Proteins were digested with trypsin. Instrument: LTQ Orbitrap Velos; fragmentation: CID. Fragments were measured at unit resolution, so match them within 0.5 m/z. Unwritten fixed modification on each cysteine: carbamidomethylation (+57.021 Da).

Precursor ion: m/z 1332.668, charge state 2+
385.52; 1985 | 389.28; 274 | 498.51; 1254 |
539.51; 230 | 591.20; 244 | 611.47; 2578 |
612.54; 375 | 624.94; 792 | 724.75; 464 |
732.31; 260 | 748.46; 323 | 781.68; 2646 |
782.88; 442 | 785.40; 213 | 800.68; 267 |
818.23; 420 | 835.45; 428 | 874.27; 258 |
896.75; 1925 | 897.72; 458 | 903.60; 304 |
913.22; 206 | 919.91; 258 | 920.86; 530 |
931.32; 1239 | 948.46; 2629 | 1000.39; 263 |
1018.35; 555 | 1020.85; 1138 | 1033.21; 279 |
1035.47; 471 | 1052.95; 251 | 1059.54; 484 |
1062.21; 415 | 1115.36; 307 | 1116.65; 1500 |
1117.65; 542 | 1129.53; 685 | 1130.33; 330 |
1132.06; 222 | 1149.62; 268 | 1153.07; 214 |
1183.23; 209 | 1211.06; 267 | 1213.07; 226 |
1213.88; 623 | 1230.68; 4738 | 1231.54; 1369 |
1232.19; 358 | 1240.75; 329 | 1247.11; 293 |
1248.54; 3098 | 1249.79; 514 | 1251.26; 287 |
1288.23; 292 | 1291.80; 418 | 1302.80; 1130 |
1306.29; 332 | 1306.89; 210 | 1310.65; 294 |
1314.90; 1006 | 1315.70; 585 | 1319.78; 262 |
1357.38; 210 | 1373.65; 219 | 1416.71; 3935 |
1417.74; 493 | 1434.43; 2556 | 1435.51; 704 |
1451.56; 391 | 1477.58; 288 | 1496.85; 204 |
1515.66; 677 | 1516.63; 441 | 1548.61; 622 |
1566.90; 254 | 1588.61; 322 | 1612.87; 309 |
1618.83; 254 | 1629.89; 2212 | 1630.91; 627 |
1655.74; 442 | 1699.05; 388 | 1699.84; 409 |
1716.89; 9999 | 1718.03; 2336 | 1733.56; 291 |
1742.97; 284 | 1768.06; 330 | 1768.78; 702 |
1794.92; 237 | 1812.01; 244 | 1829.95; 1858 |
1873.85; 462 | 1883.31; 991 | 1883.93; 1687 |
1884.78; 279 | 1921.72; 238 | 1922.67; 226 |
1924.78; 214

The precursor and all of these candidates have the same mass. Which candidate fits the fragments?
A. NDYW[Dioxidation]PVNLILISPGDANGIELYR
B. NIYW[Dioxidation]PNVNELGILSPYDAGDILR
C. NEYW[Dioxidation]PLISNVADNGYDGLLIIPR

Candidate C, NEYW[Dioxidation]PLISNVADNGYDGLLIIPR.

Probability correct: 0.90
Labelled peaks: 498.51 is y4, 611.47 is y5, 781.68 is y7, 896.75 is y8, 1059.54 is y9, 1116.65 is y10, 1230.68 is y11, 1416.71 is y13, 1629.89 is y15, 1716.89 is y16, 1829.95 is y17, 1020.85 is y19 2+, 835.45 is b6, 948.46 is b7, 1035.47 is b8, 1149.62 is b9, 1248.54 is b10, 1319.78 is b11, 1548.61 is b13, 1768.78 is b15, 1883.93 is b16, 1612.87 is y15-NH3, 1812.01 is y17-H2O, 389.28 is b3-H2O, 931.32 is b7-NH3, 1588.61 is b14-NH3, 612.54 is y5 isotope, 897.72 is y8 isotope, 1117.65 is y10 isotope, 1630.91 is y15 isotope, 1718.03 is y16 isotope, 1884.78 is b16 isotope